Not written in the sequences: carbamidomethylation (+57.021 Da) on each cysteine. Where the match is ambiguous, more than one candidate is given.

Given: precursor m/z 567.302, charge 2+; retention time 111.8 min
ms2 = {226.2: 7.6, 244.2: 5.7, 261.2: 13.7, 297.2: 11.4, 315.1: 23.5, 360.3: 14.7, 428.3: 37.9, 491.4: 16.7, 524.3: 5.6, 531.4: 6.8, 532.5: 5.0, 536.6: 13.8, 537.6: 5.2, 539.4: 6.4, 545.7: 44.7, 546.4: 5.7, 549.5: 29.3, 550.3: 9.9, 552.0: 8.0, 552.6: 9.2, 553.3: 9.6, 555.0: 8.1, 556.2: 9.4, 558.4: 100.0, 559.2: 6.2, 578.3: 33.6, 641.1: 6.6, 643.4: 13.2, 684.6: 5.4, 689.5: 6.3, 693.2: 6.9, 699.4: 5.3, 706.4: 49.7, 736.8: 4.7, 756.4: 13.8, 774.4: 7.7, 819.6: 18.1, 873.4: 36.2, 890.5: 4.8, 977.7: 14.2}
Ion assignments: 261.2 y2, 360.3 y3, 491.4 y4, 578.3 y5, 706.4 y6, 819.6 y7, 890.5 y8, 977.7 y9, 315.1 b3, 428.3 b4, 643.4 b6, 774.4 b7, 873.4 b8, 689.5 y6-NH3, 226.2 b2-H2O, 297.2 b3-H2O, 539.4 b5-NH3, 756.4 b7-H2O, 558.4 precursor-H2O(2+)
Candidate peptides:
- (+43.01)-LSAIQSMVNK (prob. 90%)
Calculated mass: 1132.5910 Da
Share of listed intensity explained: 67%
Bonds covered: 8 of 9
Organism: Bacillus subtilis
Measured neutral mass: 1132.589 Da

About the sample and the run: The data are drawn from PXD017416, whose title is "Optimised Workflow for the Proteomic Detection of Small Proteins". The biological source of the sample is Bacillus subtilis subsp. subtilis str. 168. Conditions of this sample: strain: 168 trp+; material: cells; extract: Lys-C digest; method: LTQ Orbitrap Elite, CID. The experiment used CID for fragmentation. Fragment tolerance: 0.5 m/z.